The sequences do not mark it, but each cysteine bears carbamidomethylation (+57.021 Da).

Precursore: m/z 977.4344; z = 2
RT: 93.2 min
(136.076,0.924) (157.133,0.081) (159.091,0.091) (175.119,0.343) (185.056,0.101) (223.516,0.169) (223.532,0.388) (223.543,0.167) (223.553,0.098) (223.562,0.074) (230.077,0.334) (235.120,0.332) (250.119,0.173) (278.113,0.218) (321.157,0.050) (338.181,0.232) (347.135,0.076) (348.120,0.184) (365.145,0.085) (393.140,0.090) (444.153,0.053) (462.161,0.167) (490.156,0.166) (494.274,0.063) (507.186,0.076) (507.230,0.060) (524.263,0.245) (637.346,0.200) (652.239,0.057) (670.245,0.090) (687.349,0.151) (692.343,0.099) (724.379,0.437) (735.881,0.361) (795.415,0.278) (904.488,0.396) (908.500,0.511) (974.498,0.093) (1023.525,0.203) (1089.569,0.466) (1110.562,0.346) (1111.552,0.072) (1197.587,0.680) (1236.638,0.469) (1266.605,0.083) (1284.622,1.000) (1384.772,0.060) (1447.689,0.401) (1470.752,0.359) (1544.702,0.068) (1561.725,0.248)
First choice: DGGYNYSSSDLASLWYR
Chance of being right: 99%
Formula: C87H120N22O30 | Calculated mass: 1952.8541 Da | Mass error: +0.1 ppm | Order taken from the database: D1-G3
Fragment assignments:
(136.076,0.924)(imm. Y) (157.133,0.081)(n/a) (159.091,0.091)(imm. W) (175.119,0.343)(y1) (185.056,0.101)(n/a) (223.516,0.169)(n/a) (223.532,0.388)(n/a) (223.543,0.167)(n/a) (223.553,0.098)(n/a) (223.562,0.074)(n/a) (230.077,0.334)(b3) (235.120,0.332)(n/a) (250.119,0.173)(int YN-CO) (278.113,0.218)(int YN) (321.157,0.050)(y2-NH3) (338.181,0.232)(y2) (347.135,0.076)(n/a) (348.120,0.184)(n/a) (365.145,0.085)(a4) (393.140,0.090)(b4) (444.153,0.053)(n/a) (462.161,0.167)(n/a) (490.156,0.166)(b5-NH3) (494.274,0.063)(n/a) (507.186,0.076)(b5) (507.230,0.060)(y3-NH3) (524.263,0.245)(y3) (637.346,0.200)(y4) (652.239,0.057)(b6-H2O) (670.245,0.090)(b6) (687.349,0.151)(n/a) (692.343,0.099)(n/a) (724.379,0.437)(y5) (735.881,0.361)(n/a) (795.415,0.278)(y6) (904.488,0.396)(n/a) (908.500,0.511)(y7) (974.498,0.093)(n/a) (1023.525,0.203)(y8) (1089.569,0.466)(n/a) (1110.562,0.346)(y9) (1111.552,0.072)(n/a) (1197.587,0.680)(y10) (1236.638,0.469)(n/a) (1266.605,0.083)(y11-H2O) (1284.622,1.000)(y11) (1384.772,0.060)(n/a) (1447.689,0.401)(y12) (1470.752,0.359)(n/a) (1544.702,0.068)(y13-NH3) (1561.725,0.248)(y13)

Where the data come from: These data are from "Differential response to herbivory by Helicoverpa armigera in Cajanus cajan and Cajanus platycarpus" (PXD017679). The sample originates from Cajanus cajan. The digestion used trypsin. Data acquired on Q Exactive HF.